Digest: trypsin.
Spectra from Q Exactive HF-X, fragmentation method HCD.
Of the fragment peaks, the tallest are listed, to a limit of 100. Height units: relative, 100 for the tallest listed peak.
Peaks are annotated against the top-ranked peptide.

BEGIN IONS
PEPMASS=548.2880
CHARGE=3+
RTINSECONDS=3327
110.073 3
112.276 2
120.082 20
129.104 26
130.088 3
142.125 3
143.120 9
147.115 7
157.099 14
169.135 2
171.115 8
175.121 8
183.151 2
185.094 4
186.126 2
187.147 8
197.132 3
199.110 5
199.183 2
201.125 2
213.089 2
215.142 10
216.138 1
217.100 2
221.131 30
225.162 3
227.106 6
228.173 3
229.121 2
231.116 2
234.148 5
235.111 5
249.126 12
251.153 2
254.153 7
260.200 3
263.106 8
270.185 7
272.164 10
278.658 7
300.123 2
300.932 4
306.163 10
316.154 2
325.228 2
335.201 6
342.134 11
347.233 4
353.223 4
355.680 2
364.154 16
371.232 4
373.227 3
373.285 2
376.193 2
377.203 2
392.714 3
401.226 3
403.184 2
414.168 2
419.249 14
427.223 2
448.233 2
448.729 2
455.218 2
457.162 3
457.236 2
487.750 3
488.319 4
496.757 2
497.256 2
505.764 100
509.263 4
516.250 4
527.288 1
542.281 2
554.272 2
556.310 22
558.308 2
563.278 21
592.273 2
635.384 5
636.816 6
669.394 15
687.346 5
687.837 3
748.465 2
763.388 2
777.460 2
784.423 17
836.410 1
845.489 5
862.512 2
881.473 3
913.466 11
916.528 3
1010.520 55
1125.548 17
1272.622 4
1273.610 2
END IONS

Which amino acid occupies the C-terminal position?
Arginine, symbol R.

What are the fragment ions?
175.121 y(1), 306.163 y(2), 419.249 y(3), 556.310 y(4), 278.658 y(4)++, 669.394 y(5), 335.201 y(5)++, 784.423 y(6), 392.714 y(6)++, 913.466 y(7), 457.236 y(7)++, 1010.520 y(8), 505.764 y(8)++, 1125.548 y(9), 563.278 y(9)++, 1272.622 y(10), 636.816 y(10)++, 157.099 b(2), 270.185 b(3), 371.232 b(4), 448.233 y(7)-H2O++, 496.757 y(8)-H2O++, 497.256 y(8)-NH3++, 554.272 y(9)-H2O++, 763.388 y(13)-H2O++, 353.223 b(4)-H2O, 129.104 a(2), 542.281 p-H2O+++, 143.120 int(GL-CO), 171.115 int(GL), 185.094 int(DP-CO), 187.147 int(LT-CO), 197.132 int(LT-H2O), 199.110 int(PE-CO), 201.125 int(DI-CO), 213.089 int(DP), 215.142 int(LT), 221.131 int(TF-CO), 227.106 int(PE), 229.121 int(DI), 231.116 int(TF-H2O), 235.111 int(FD-CO), 249.126 int(TF), 251.153 int(IH), 254.153 int(GLT-H2O), 263.106 int(FD), 272.164 int(GLT), 342.134 int(DPE), 364.154 int(TFD), 455.218 int(PEDI), 457.162 int(DPED), 110.073 imm(H), 120.082 imm(F)

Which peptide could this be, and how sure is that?
VGLTFDPEDIHIMR, near certain, 99%

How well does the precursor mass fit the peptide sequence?
The theoretical value, m/z 548.2801, yields a relative error of +14.4 ppm.